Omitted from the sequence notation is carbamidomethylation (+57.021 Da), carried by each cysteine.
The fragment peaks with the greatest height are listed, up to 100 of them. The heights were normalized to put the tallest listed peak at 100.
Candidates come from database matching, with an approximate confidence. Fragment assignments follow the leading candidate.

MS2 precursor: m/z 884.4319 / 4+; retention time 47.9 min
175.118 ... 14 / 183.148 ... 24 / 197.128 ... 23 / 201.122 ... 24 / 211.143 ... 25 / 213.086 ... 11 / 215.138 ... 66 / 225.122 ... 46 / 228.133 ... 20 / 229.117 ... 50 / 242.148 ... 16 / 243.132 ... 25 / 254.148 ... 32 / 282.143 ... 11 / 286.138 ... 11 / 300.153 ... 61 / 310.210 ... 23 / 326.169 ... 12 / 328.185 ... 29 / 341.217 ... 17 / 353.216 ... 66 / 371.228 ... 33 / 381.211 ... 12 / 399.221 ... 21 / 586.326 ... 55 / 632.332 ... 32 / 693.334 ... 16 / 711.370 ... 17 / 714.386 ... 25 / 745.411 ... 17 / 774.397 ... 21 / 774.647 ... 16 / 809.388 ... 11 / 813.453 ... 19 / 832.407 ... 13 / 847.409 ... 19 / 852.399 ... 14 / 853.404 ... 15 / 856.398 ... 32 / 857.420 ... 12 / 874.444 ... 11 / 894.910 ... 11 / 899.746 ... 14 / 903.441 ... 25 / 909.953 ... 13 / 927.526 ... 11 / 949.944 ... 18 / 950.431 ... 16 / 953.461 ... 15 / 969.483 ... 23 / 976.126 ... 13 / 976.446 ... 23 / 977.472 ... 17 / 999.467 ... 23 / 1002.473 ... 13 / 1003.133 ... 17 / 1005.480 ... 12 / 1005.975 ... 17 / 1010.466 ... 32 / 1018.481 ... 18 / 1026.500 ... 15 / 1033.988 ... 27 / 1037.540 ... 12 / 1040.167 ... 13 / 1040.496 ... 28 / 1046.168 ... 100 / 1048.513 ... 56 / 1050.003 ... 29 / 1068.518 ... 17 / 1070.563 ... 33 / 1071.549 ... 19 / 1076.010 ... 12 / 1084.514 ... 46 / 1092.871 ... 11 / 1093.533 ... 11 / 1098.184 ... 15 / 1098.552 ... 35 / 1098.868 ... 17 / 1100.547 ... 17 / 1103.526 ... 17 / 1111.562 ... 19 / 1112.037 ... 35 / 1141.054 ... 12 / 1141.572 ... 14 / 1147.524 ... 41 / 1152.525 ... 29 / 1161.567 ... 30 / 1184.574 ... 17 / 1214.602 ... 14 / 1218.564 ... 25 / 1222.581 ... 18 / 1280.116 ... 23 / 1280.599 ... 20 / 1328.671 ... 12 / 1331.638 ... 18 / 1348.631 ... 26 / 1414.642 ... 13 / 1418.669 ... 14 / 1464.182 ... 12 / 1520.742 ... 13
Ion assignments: y(7)+ (847.41); y(8)+ (1010.47); y(9)+ (1147.52); y(10)+ (1218.56); y(11)+ (1331.64); y(12)+ (1418.67); y(16)++ (903.44); y(18)++ (1005.48); y(19)++ (1033.99); y(20)++ (1084.51); y(21)++ (1141.05); y(22)++ (1222.58); y(23)++ (1280.12); y(24)++ (1348.63); y(26)+++ (976.13); y(28)+++ (1046.17); y(30)+++ (1098.18); b(2)+ (243.13); b(3)+ (300.15); b(4)+ (399.22); b(28)+++ (1040.50); y(16)-NH3++ (894.91); y(20)-NH3++ (1076.01); b(2)-H2O+ (225.12); b(3)-H2O+ (282.14); b(4)-H2O+ (381.21); b(20)-H2O++ (1050.00); b(21)-H2O++ (1093.53); a(2)+ (215.14); a(4)+ (371.23); int(GVP) (254.15); int(VPI) (310.21); int(PIVMHD) (693.33); y(18)++ isotope (1005.98)
Potential peptides: {"ELGVPIVMHDYLTGGFTANTSLAHYCRDNGLL": "very strong"}
Mods: only the fixed ones | Elemental formula: C156H240N42O48S2 | Theoretical neutral mass: 3533.7072 Da | Explained intensity: 40% | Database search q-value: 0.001 | Measured neutral mass: 3533.698 Da | Termini: one end was not made by the enzyme | Residues the ladder does not order: E1-L2, P5-I6, V7-M8, G15-F16, T17-T20, C26-D28, N29-L32

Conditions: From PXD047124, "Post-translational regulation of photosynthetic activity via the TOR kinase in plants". organism=Nicotiana benthamiana. Sample details: material: leaf; treatment: vehicle (DMSO). Proteins were digested with trypsin. Recorded with HCD fragmentation (instrument: Q Exactive).